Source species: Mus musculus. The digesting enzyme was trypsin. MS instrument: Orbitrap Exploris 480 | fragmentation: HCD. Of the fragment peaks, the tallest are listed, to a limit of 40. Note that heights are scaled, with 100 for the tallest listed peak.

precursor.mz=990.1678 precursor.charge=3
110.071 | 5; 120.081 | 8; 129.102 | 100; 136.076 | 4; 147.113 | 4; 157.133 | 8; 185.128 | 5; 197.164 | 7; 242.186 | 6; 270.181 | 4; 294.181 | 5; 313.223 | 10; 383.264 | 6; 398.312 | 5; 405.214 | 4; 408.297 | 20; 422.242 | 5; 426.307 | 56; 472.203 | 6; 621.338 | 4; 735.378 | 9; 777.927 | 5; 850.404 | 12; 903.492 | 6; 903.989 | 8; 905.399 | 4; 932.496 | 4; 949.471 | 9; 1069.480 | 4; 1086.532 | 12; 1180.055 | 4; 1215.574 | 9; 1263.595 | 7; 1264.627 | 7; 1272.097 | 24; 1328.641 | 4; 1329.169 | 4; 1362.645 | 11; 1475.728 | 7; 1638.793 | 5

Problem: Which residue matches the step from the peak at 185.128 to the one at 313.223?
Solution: The residue mass of lysine (K) is 128.095, which matches the gap of 128.095.

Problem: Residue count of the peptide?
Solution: The peptide has 26 residues.

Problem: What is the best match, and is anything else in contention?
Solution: {"ALKLPSTGEGTQFYLFEHVDNAQQFK": 0.99}

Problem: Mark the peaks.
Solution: 110.071: immonium H, 120.081: immonium F, 129.102: y1-H2O, 136.076: immonium Y, 147.113: y1, 157.133: a2, 185.128: b2, 242.186: int(LK), 294.181: y2, 313.223: b3, 398.312: a4, 405.214: y3-NH3, 408.297: b4-H2O, 422.242: y3, 426.307: b4, 472.203: int(PSTGE), 621.338: y5, 735.378: y6, 850.404: y7, 949.471: y8, 1086.532: y9, 1180.055: y20++, 1215.574: y10, 1272.097: y22++, 1328.641: y23++, 1362.645: y11, 1475.728: y12, 1638.793: y13

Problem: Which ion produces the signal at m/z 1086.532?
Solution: The peak at m/z 1086.532 belongs to y9, i.e. the last 9 residues (HVDNAQQFK), charge 1+.